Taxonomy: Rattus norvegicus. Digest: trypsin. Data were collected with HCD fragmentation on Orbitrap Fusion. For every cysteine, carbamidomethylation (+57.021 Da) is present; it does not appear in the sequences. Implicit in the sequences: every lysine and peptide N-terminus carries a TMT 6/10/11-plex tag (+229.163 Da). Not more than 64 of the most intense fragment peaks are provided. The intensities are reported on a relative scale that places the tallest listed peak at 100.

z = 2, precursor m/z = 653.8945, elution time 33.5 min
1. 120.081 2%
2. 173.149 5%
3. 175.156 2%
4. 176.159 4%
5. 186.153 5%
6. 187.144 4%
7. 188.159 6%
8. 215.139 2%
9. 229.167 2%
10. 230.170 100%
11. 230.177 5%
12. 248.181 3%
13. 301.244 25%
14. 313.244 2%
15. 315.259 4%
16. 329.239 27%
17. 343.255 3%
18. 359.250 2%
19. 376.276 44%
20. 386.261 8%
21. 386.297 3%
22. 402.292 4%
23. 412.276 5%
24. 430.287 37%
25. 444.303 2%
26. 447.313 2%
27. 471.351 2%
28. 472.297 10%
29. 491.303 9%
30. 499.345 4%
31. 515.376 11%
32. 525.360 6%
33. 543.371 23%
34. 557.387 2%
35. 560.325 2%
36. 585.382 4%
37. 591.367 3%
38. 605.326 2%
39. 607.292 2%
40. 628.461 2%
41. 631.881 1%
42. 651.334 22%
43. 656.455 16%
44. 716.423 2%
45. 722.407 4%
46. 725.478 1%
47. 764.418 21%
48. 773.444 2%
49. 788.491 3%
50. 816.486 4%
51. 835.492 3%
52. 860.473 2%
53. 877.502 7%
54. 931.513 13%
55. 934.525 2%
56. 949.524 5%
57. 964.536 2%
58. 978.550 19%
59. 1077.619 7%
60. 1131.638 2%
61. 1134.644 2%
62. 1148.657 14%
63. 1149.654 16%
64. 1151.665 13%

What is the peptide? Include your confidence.
IEIMGSAK [95%]

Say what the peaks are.
* 230.17 = intact tag
* 376.28 = y1
* 430.29 = y2-NH3
* 931.51 = b7
* 472.30 = b2
* 315.26 = a1
* 585.38 = b3
* 722.41 = y5
* 343.26 = b1
* 591.37 = y4
* 835.49 = y6
* 964.54 = y7
* 447.31 = y2
* 716.42 = b4
* 773.44 = b5
* 444.30 = a2
* 359.25 = y1-NH3
* 860.47 = b6
* 557.39 = a3
Probably co-isolated: VTILCDK (2+, m/z 653.89): y2 491.30, b3 543.37, y3 651.33, b4 656.46, y4 764.42, b5 816.49, y5 877.50, y6 978.55